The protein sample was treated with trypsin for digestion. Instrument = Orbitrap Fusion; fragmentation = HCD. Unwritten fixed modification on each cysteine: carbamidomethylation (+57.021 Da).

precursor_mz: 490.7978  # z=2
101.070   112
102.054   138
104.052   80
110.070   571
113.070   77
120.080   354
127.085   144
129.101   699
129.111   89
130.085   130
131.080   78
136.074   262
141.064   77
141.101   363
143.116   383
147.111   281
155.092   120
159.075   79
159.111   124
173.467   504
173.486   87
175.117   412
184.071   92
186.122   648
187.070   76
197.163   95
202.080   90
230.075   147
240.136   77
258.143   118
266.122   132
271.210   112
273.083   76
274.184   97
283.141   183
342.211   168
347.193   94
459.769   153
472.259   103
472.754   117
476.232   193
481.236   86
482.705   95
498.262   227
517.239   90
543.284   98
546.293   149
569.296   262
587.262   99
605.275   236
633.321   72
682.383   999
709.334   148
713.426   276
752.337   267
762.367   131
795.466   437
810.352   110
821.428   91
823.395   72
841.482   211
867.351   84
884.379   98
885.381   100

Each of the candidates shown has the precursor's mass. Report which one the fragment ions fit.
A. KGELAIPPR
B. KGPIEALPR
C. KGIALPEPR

Final answer: C, KGIALPEPR.

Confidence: 95%
Explained peaks:
* 102.054 = Imm-E
* 129.111 = Imm-R
* 175.117 = y1
* 186.122 = b2
* 271.210 = a3
* 481.236 = y4-17
* 498.262 = y4
* 682.383 = y6
* 795.466 = y7